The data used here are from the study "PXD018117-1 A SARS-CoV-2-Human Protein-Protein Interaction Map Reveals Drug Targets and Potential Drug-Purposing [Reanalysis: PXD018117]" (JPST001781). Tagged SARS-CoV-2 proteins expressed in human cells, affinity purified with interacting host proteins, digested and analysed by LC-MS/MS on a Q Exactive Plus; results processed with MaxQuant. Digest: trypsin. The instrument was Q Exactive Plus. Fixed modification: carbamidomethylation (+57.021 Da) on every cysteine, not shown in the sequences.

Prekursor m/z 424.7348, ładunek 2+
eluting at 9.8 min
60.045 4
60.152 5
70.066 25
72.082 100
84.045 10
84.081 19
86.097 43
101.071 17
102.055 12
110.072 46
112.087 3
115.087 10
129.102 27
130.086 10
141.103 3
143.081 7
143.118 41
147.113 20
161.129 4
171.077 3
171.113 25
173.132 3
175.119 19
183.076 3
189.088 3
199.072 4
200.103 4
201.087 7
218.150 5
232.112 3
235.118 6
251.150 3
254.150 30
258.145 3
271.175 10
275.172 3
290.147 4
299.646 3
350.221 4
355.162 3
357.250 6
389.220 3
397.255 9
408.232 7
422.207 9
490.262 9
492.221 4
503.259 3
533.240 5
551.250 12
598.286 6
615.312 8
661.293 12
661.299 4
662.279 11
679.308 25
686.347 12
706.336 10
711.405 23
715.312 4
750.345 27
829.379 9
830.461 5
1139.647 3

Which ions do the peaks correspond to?
mz,ion
70.07,imm(P)
84.05,imm(E-H2O)
84.08,imm(K-NH3)
86.10,imm(L/I)
102.06,imm(E)
110.07,imm(H)
129.10,y1-H2O
130.09,y1-NH3
147.11,y1
235.12,b2
355.16,int. PAGE
357.25,y3
492.22,b5
711.41,y7

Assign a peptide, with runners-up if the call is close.
HPAGEPLK (strong, 90%)
Further peaks fit a co-eluting peptide: VAQEM(ox)QK, charge 2, m/z 425.21; its peaks: b2 171.11, y2 275.17, y3 422.21, y4 551.25, y5 679.31, y6 750.35